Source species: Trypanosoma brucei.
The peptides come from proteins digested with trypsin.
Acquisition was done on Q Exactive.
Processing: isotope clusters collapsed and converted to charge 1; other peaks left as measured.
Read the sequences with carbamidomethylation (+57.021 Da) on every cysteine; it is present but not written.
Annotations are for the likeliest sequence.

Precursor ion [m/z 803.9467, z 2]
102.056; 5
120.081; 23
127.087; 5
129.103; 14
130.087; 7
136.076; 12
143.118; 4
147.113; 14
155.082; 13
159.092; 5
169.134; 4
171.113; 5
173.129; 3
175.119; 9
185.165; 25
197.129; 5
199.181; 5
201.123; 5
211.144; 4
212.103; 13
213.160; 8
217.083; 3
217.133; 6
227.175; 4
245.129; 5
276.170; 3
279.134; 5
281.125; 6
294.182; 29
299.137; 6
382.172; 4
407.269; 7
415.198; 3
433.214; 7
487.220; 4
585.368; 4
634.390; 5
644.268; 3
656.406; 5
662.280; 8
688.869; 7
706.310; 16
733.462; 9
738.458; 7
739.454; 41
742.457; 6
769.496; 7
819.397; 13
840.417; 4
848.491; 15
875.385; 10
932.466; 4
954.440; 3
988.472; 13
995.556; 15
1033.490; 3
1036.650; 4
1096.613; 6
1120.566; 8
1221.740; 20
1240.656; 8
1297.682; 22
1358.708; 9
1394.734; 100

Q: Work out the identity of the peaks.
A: y(1) +K at 147.11, y(2) +F at 294.18, y(3) +I at 407.27, y(5) +NL at 634.39, y(6) +V at 733.46, y(7) +D at 848.49, y(8) +F at 995.56, y(9) +T at 1096.61, y(11) +GS at 1240.66, y(12) +G at 1297.68, y(13) +P at 1394.73, b(2) +VI at 213.16, y(1)-H2O at 129.10, y(1)-NH3 at 130.09, y(2)-H2O at 276.17, y(13)-H2O²⁺ at 688.87, a(2) at 185.17, internal PG-CO at 127.09, internal PG at 155.08, internal LI-CO at 199.18, internal IP at 211.14, internal PGG at 212.10, internal LI at 227.18, internal PGGS at 299.14, imm F at 120.08

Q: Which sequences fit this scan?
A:
1. VIPGGSTFDVNLIFK, probability 0.99

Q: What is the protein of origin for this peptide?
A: FACT complex subunit (Tb03.5L5.860, Q580R3), residues 810 to 824.

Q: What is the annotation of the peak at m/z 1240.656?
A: The ion y(11) accounts for m/z 1240.656: the last 11 residues (GSTFDVNLIFK), charge 1+.

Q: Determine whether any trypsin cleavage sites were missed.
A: No site was missed.

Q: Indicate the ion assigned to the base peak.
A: Peak m/z 1394.734 -> y(13): the last 13 residues (PGGSTFDVNLIFK), charge 1+.